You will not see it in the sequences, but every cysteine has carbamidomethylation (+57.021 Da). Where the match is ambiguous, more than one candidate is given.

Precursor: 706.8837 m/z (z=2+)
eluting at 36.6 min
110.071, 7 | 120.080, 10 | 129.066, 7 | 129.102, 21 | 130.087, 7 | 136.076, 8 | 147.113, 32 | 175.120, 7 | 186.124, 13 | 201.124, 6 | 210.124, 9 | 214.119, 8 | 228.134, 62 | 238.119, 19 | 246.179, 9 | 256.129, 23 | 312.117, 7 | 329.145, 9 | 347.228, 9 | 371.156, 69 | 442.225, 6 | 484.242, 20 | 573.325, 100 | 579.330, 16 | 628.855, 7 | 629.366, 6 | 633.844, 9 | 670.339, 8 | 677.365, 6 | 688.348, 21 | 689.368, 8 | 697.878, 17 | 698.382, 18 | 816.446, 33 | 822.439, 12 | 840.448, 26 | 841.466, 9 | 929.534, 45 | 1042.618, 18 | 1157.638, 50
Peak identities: 147.113 (y1 +K), 246.179 (y2 +V), 347.228 (y3 +T), 573.325 (y5 +PE), 688.348 (y6 +D), 816.446 (y7 +K), 929.534 (y8 +L), 1042.618 (y9 +I), 1157.638 (y10 +D), 579.330 (y10++), 628.855 (y11++ +V), 256.129 (b2 +[+42.0106]-NV), 371.156 (b3 +D), 484.242 (b4 +I), 840.448 (b7 +LKD), 633.844 (b11++), 129.102 (y1-H2O), 130.087 (y1-NH3), 670.339 (y6-H2O), 238.119 (b2-H2O), 822.439 (b7-H2O), 129.066 (a1), 228.134 (a2), 697.878 (p-H2O++), 698.382 (p-NH3++), 201.124 (internal TV)
Candidate peptides:
* [+42.0106]-NVDILKDPETVK, probability 0.99
Mods: acetylation on the N-terminus
Monoisotopic mass: 1411.7559 Da
Precursor error: -2.1 ppm
Matched intensity: 86%
Backbone bonds with an ion: 10 of 11
Protein: Exportin-1 (XPO1, O14980)
Location: 675-686
Species: Homo sapiens
Neutral mass: 1411.753 Da

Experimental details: The sample is from Homo sapiens. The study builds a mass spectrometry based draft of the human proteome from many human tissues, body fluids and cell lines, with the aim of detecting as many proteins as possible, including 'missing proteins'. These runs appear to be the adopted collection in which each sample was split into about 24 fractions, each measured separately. The proteins were cleaved with trypsin. Fragmentation = HCD.